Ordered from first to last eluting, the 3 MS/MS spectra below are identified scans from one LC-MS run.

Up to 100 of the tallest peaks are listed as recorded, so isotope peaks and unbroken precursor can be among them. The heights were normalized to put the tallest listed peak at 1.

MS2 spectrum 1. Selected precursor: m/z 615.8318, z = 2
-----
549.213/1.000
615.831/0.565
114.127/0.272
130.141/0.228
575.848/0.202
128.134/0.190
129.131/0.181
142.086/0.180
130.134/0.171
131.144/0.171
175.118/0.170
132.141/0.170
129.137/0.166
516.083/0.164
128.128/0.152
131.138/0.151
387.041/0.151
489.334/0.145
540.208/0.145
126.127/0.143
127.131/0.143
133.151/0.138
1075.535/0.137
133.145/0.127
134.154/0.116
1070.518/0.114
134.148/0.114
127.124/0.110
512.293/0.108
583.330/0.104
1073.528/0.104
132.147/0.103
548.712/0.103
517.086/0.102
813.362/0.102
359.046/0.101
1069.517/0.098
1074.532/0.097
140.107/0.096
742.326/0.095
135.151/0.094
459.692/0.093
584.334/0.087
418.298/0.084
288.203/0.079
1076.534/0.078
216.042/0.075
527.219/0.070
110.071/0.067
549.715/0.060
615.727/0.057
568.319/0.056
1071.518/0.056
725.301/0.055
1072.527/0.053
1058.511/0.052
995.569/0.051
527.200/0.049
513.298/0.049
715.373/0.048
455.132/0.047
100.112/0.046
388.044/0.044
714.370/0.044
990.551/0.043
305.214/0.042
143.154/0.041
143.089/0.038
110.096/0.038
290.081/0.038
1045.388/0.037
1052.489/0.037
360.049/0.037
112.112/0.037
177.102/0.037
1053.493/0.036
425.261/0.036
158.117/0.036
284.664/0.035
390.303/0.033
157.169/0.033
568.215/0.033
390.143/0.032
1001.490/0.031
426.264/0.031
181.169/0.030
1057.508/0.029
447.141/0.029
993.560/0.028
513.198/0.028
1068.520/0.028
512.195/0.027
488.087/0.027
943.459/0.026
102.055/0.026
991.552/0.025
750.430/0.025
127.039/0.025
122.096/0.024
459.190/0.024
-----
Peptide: [TMTpro]-LAPY[Phospho]NIR
How sure: 90%
Fragment annotation: tag reporter 126.127, tag reporter 127.124, tag reporter 127.131, tag reporter 128.128, tag reporter 128.134, tag reporter 129.131, tag reporter 129.137, tag reporter 130.134, tag reporter 130.141, tag reporter 131.138, tag reporter 131.144, tag reporter 132.141, tag reporter 132.147, tag reporter 133.145, tag reporter 133.151, tag reporter 134.148, tag reporter 134.154, tag reporter 135.151, y1 175.118, imm Y(ph) 216.042, y2 288.203, intact tag 305.214, a1 390.303, b1 418.298, b2 489.334, prec(2+) 615.831, y5-NH3 725.301, y5 742.326, y6 813.362, b5 943.459

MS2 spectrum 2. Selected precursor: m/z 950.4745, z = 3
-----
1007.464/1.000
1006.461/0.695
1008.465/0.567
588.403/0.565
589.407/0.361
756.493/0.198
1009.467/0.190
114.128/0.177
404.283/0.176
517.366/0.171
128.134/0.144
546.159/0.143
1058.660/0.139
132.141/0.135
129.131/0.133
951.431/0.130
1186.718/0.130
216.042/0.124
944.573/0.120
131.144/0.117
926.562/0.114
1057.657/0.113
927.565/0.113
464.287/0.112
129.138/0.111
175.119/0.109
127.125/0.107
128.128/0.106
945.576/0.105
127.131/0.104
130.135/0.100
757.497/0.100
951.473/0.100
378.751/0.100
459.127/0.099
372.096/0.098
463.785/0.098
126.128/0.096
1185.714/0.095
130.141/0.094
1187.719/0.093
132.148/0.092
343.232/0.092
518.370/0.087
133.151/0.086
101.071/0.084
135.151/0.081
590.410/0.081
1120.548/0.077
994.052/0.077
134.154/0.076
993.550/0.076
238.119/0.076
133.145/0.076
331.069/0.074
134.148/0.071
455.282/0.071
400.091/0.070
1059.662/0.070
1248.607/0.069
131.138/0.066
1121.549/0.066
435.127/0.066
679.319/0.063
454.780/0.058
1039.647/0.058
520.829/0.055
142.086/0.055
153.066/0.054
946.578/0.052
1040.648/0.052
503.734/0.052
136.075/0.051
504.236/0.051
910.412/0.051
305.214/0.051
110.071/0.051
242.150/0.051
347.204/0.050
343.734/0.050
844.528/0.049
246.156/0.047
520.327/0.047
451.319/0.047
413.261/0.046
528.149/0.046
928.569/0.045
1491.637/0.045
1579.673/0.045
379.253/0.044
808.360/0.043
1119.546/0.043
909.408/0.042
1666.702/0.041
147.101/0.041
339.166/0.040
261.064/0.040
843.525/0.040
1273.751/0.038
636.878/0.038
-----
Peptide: [TMTpro]-VLAPASTLQSSY[Phospho]QIPTENSMTAR
How sure: 95%
Fragment annotation: imm Q 101.071, tag reporter 126.128, tag reporter 127.125, tag reporter 127.131, tag reporter 128.128, tag reporter 128.134, tag reporter 129.131, tag reporter 129.138, tag reporter 130.135, tag reporter 130.141, tag reporter 131.138, tag reporter 131.144, tag reporter 132.141, tag reporter 132.148, tag reporter 133.145, tag reporter 133.151, tag reporter 134.148, tag reporter 134.154, tag reporter 135.151, imm Y 136.075, y1 175.119, imm Y(ph) 216.042, y2 246.156, intact tag 305.214, y3 347.204, b1 404.283, internal SY[Phospho]Q 459.127, y9(2+) 503.734, y9(2+) isotope 504.236, b2 517.366, b2 isotope 518.370, internal QSSY[Phospho] 546.159, b3 588.403, b3 isotope 589.407, b3 2nd isotope 590.410, y6 679.319, b5 756.493, b5 isotope 757.497, y7 808.360, b6 843.525, y8 909.408, b7-H2O 926.562, b7-H2O isotope 927.565, b7-H2O 2nd isotope 928.569, b7 944.573, b7 isotope 945.576, b7 2nd isotope 946.578, y9 1006.461, b8-H2O 1039.647, b8-H2O isotope 1040.648, b8 1057.657, b8 isotope 1058.660, b8 2nd isotope 1059.662, y10 1119.546, b9 1185.714, b9 isotope 1186.718, b9 2nd isotope 1187.719

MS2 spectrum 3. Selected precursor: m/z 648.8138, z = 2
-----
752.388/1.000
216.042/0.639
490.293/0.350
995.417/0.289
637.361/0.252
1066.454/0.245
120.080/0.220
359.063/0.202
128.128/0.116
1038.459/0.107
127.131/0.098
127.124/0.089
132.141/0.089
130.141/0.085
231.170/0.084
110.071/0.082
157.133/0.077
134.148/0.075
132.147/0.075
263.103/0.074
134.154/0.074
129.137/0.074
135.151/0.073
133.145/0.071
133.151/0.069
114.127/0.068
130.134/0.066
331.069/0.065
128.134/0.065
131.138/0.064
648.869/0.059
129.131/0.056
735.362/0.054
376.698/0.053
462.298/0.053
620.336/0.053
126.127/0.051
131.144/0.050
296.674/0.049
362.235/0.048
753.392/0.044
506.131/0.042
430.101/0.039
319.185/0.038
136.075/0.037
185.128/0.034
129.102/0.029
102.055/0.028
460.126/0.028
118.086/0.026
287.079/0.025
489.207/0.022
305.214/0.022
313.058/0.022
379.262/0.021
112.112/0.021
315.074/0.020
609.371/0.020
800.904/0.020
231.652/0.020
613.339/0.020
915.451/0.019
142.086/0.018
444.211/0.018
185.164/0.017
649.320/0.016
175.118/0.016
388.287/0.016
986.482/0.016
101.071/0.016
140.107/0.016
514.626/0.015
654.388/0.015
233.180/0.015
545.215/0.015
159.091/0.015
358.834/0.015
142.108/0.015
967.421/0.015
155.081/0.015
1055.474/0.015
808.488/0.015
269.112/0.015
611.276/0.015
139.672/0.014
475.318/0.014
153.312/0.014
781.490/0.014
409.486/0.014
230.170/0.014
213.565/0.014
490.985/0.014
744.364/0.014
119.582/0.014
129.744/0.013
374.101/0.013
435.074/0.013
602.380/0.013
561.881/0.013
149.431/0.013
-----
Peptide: [TMTpro]-GQFDY[Phospho]ALV
How sure: 99%
Fragment annotation: imm Q 101.071, y1 118.086, imm F 120.080, tag reporter 126.127, tag reporter 127.124, tag reporter 127.131, tag reporter 128.128, tag reporter 128.134, tag reporter 129.131, tag reporter 129.137, tag reporter 130.134, tag reporter 130.141, tag reporter 131.138, tag reporter 131.144, tag reporter 132.141, tag reporter 132.147, tag reporter 133.145, tag reporter 133.151, tag reporter 134.148, tag reporter 134.154, tag reporter 135.151, imm Y 136.075, internal AL-CO 157.133, internal AL 185.128, imm Y(ph) 216.042, y2 231.170, internal FD 263.103, internal Y[Phospho]A-CO 287.079, intact tag 305.214, internal Y[Phospho]A 315.074, internal DY[Phospho]-CO 331.069, internal DY[Phospho] 359.063, b1 362.235, internal DY[Phospho]A 430.101, a2 462.298, b2 490.293, internal FDY[Phospho] 506.131, a3 609.371, b3-NH3 620.336, b3 637.361, b4-NH3 735.362, b4 752.388, b4 isotope 753.392, a5 967.421, b5 995.417, a6 1038.459, b6 1066.454

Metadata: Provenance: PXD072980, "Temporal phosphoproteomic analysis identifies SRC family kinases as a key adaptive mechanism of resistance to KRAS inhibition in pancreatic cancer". The specimen is from Homo sapiens. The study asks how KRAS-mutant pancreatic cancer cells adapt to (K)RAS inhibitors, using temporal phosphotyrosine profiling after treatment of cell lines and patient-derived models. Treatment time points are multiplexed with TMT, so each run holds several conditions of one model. Sample conditions: strain: Panc 04.03; material: pancreatic cancer cells. Cleavage enzyme: trypsin. Fragmentation was carried out by HCD, with Orbitrap Exploris 480 as the instrument.